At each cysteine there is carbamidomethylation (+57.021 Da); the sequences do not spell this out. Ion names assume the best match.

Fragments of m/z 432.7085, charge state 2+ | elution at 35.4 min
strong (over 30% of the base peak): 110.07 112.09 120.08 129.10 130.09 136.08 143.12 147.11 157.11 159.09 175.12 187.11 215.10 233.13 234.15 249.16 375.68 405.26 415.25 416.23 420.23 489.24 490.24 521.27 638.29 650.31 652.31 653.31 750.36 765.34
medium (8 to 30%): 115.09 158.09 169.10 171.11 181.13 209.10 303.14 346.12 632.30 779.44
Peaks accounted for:
y1 +K: 147.11
y2 +S: 234.15
y3 +W: 420.23
y4 +T: 521.27
y5 +E: 650.31
y6 +D: 765.34
b2 +VD: 215.10
y1-H2O: 129.10
y1-NH3: 130.09
y5-H2O: 632.30
a2: 187.11
internal DET: 346.12
immonium W: 159.09
Likeliest peptide: VDETWSK
Chance of being right: 0.99
Other possibilities: n/a
Modified residues: none; Molecular formula: C38H57N9O14; Matched intensity: 36%; Bonds covered: 6 of 6; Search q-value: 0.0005; Order taken from the database: none

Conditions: The biological source of the sample is Bombyx mori. Conditions of this sample: material: whole animal; time: egg, freshly laid (white); stage: egg. Digestion: trypsin. Note that the data were acquired on Orbitrap Exploris 480 with HCD fragmentation.